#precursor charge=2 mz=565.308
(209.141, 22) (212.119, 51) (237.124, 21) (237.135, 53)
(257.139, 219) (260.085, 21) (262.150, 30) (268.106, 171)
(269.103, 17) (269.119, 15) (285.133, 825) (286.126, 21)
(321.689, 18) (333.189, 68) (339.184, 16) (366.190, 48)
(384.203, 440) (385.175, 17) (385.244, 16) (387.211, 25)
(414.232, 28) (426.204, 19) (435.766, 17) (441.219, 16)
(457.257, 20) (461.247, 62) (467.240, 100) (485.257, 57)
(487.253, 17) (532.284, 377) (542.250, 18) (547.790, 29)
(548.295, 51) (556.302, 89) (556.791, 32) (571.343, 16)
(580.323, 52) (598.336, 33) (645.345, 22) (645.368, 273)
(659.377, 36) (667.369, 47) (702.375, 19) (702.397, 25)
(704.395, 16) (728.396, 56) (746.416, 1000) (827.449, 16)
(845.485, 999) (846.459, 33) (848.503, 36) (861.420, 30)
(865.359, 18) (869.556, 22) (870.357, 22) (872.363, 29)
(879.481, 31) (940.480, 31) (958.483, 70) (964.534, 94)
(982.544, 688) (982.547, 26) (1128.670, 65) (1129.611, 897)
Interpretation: FHVTIAQASR, probability 0.99
Chemical formula: C50H80N16O14
Calculated mass: 1128.6040 Da
Bonds covered: 8 of 9
From protein: GntR-family transcriptional regulator (CCNA_01037, A0A0H3C702)
Precursor neutral mass: 1128.601 Da
Identified fragments: y7 746.416; y8 845.485; parent 1129.611; b2 285.133; y9 982.544; b3 384.203; y5 532.284; y6 645.368; a2 257.139; b4-H2O 467.240; y9-H2O 964.534; parent-H2O²⁺ 556.302; y3 333.189; y4 461.247; int(HV) 237.135; b5-H2O 580.323; b3-H2O 366.190; b5 598.336; parent-NH3²⁺ 556.791; y2 262.150; int(TIAQ) 414.232; int(HV-CO) 209.141; int(VTIA) 385.244

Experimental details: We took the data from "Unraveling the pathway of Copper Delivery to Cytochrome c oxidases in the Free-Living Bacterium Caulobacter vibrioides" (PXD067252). Origin (species): Caulobacter vibrioides NA1000. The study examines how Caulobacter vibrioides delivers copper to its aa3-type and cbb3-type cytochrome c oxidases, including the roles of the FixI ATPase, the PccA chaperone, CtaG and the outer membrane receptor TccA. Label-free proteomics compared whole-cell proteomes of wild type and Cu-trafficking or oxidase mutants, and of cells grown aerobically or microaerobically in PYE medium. Recorded for this sample: strain: NA1000; material: whole cells. Protein cleavage by trypsin. Data acquired on timsTOF Pro.